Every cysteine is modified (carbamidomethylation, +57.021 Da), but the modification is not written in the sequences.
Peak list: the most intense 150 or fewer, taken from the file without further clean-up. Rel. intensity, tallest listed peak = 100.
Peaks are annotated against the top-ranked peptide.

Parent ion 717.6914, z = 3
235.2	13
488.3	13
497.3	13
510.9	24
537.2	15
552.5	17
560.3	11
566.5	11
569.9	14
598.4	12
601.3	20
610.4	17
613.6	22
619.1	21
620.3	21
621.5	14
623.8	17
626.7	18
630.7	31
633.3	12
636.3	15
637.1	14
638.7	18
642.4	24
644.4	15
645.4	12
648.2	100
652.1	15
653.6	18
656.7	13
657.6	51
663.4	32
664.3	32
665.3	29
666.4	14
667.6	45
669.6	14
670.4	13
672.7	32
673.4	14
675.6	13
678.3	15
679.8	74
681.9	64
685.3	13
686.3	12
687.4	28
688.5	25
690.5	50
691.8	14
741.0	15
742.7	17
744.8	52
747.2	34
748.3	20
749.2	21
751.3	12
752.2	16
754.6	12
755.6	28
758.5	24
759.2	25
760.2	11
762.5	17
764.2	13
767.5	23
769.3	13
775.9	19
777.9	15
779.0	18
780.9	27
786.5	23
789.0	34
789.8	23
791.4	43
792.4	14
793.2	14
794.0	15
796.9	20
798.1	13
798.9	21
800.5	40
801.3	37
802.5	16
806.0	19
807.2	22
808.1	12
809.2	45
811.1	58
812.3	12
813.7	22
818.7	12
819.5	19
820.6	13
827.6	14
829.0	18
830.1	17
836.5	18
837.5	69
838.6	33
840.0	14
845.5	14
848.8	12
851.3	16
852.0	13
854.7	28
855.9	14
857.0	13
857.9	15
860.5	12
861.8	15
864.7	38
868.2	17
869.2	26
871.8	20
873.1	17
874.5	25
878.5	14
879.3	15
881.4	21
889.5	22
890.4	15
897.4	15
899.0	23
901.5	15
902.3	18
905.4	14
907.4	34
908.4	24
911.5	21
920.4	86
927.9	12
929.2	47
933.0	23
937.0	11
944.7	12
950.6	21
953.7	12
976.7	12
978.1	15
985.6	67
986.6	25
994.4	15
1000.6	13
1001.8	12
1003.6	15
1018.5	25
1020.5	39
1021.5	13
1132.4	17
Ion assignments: {"889.5": "y7", "566.5": "y9++ +IE", "744.8": "y12++ +ENL", "809.2": "y13++ +E", "837.5": "y14++ +G", "901.5": "y15++ +K", "630.7": "y16+++ +S", "664.3": "b6", "907.4": "b8 +EN", "1020.5": "b9 +L", "510.9": "b9++", "675.6": "b12++ +IES", "800.5": "b14++ +HI", "864.7": "b15++ +K", "929.2": "b16++ +E", "985.6": "b17++ +I", "657.6": "b17+++", "679.8": "y11++ or y17+++", "1018.5": "y8 or y17++", "890.4": "y7 isotope", "908.4": "b8 isotope", "1021.5": "b9 isotope"}
Call: DFSKGEENLIESHIKEIY
Match probability: 0.99
Runners-up: none in contention
Modifications: none | Chemical formula: C96H147N23O33 | Calculated mass: 2150.0532 Da | Explained intensity: 23% | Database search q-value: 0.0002 | Species: Schizosaccharomyces pombe | Observed mass: 2150.052 Da

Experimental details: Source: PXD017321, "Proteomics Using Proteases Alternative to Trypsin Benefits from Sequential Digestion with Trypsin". The specimen is from Schizosaccharomyces pombe OY26. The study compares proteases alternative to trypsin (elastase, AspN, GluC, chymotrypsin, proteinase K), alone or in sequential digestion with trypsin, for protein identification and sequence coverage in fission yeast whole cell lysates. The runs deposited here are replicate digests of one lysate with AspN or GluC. Conditions of this sample: strain: oy26; material: whole cell lysate; extract: in-gel digest with AspN. Proteolytic enzyme: Asp-N. Tandem mass spectra were obtained on LTQ Orbitrap Elite by means of CID fragmentation. Fragment tolerance: 0.5 m/z.